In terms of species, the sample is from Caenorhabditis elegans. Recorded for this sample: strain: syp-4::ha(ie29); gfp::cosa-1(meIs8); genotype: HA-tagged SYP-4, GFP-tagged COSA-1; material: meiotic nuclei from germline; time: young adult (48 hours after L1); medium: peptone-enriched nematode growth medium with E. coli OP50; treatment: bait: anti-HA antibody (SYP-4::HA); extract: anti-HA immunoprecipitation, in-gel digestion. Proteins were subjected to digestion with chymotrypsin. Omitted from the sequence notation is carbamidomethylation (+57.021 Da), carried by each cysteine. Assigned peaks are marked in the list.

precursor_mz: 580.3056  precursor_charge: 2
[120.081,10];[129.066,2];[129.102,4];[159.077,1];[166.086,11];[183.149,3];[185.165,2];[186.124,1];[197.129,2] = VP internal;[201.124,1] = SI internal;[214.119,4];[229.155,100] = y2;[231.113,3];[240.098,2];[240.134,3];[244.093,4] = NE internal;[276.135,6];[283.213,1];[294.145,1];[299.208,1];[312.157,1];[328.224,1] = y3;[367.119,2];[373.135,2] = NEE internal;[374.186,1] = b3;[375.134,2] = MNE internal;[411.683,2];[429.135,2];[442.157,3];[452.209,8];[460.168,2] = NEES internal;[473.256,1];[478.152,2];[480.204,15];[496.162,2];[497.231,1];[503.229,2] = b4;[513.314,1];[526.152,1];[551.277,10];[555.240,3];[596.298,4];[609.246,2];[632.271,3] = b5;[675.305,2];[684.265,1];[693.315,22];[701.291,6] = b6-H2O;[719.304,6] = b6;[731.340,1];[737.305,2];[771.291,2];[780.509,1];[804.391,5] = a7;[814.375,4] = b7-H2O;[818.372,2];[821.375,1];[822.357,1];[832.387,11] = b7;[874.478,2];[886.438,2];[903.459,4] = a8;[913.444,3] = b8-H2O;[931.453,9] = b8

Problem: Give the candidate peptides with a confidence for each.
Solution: KMNEESIVPL
Chance of being right: 99%